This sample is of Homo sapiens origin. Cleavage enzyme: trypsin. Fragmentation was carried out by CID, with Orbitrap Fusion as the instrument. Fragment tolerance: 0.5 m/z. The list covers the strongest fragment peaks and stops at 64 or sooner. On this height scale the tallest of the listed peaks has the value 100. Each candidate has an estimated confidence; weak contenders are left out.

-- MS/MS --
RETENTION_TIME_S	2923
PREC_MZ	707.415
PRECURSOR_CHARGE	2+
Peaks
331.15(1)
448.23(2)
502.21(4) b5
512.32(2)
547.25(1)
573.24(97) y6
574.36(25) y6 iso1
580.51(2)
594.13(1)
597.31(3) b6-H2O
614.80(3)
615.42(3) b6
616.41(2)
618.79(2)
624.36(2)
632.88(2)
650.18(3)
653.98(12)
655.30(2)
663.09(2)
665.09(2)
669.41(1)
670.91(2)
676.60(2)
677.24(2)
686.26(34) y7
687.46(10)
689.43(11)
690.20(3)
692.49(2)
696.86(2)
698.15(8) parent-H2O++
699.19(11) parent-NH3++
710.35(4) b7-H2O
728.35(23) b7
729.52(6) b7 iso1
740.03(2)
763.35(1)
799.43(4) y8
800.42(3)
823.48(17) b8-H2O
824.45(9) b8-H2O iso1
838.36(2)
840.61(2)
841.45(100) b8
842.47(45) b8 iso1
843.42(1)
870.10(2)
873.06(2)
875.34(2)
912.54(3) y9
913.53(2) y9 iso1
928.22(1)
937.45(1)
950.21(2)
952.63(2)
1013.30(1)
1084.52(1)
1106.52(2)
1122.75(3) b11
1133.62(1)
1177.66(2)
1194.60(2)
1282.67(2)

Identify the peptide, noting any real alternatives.
TDIATLLIPAITTA
How sure: secure, 99%

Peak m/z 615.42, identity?
mz=615.42; ion=b6; description=the first 6 residues (TDIATL), charge 1+

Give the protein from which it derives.
Basement membrane-specific heparan sulfate proteoglycan core protein (HSPG2, P98160), residues 2005 to 2018.